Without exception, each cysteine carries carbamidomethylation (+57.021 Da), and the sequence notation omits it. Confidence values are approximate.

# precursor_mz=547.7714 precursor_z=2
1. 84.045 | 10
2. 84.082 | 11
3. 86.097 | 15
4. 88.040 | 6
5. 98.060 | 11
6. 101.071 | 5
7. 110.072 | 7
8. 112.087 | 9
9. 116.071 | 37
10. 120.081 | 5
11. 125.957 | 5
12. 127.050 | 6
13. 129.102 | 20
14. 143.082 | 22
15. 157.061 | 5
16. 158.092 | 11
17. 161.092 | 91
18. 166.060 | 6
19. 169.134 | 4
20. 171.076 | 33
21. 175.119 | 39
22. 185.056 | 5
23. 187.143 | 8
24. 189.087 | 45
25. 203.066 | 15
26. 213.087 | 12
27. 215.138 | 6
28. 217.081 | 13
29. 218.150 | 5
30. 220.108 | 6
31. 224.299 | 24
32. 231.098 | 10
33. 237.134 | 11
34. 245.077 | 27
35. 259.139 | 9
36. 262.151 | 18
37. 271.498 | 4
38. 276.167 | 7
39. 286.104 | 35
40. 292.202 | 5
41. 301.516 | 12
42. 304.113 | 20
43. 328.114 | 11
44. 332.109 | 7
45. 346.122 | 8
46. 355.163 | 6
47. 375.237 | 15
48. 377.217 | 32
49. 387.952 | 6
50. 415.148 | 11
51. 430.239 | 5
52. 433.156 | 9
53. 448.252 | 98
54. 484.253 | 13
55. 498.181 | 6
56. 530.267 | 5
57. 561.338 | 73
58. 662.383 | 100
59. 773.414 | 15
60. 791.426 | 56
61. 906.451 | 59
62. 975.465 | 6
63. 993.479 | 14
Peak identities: 175.12 y1; 276.17 y2; 377.22 y3; 448.25 y4; 561.34 y5; 662.38 y6; 791.43 y7; 906.45 y8; 993.48 y9; 189.09 b2; 304.11 b3; 433.16 b4; 158.09 y1-17; 259.14 y2-17; 430.24 y4-18; 773.41 y7-18; 975.47 y9-18; 171.08 b2-18; 286.10 b3-18; 415.15 b4-18; 161.09 a2; 185.06 internal SD-18; 187.14 internal TL-28; 203.07 internal SD; 213.09 internal ET-18; 215.14 internal TL; 217.08 internal DE-28; 231.10 internal ET; 245.08 internal DE; 328.11 internal DET-18; 332.11 internal SDE; 346.12 internal DET; 84.05 imm E-18; 86.10 imm L/I; 88.04 imm D; 112.09 imm R-17
Assignment: TSDETLATTR - 0.99
Modifications: none; Bonds covered: 9 of 9; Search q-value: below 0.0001; Source protein: 3-hydroxyacyl-CoA dehydrogenase family protein (OGH68_25120, A0ABY6IE16); Protein positions: 158-167; Order taken from the database: none

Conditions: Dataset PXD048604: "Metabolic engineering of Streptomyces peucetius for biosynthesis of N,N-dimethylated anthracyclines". Sample origin: Streptomyces peucetius subsp. caesius. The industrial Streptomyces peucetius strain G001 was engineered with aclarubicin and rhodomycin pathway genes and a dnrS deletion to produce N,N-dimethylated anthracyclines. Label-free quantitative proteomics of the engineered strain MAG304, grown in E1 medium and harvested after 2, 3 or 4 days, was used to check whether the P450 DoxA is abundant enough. Enzymatic digestion was performed using trypsin. Instrument: Q Exactive HF (fragmentation by HCD).